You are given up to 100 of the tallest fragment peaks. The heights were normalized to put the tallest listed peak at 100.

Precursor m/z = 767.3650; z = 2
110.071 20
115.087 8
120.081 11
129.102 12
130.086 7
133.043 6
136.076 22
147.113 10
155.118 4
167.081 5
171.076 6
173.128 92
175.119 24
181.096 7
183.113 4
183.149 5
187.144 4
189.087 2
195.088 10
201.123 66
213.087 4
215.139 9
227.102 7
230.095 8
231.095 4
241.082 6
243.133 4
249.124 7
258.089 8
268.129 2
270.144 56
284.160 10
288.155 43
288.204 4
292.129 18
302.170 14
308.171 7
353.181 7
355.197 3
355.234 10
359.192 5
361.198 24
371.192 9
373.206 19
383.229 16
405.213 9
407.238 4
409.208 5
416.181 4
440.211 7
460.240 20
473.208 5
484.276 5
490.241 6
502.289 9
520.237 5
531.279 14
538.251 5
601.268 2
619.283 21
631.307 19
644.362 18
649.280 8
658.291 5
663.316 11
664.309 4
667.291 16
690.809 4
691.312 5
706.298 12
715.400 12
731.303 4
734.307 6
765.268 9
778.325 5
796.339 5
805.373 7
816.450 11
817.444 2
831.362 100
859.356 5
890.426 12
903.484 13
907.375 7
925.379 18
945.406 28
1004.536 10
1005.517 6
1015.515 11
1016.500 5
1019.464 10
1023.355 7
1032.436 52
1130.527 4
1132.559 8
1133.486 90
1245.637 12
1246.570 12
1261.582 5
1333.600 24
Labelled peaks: {"175.119": "y1 +R", "361.198": "y2 +W", "490.241": "y3 +E", "619.283": "y4 +E", "734.307": "y5 +D", "831.362": "y6 +P", "416.181": "y6^2+", "945.406": "y7 +N", "473.208": "y7^2+", "1032.436": "y8 +S", "1133.486": "y9 +T", "1246.570": "y10 +I", "1333.600": "y11 +S", "201.123": "b2 +SL", "288.155": "b3 +S", "502.289": "b5 +IT", "601.268": "y4-H2O", "183.113": "b2-H2O", "270.144": "b3-H2O", "383.229": "b4-H2O", "484.276": "b5-H2O", "173.128": "a2", "171.076": "internal TS-H2O", "187.144": "internal IT-CO", "189.087": "internal TS", "213.087": "internal PD", "215.139": "internal IT", "284.160": "internal SIT-H2O", "302.170": "internal SIT"}
Candidate: SLSITSNPDEEWR (99%)
Explained intensity: 55%
Measured neutral mass: 1532.715 Da

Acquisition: organism=Homo sapiens. Sample conditions: material: peripheral blood mononuclear cell nuclear extract; treatment: none (nuclear proteome); extract: nuclear extract, FASP digest; method: label-free, SAX fractionation; fraction: SAX pH 3. How were the ions fragmented? By HCD.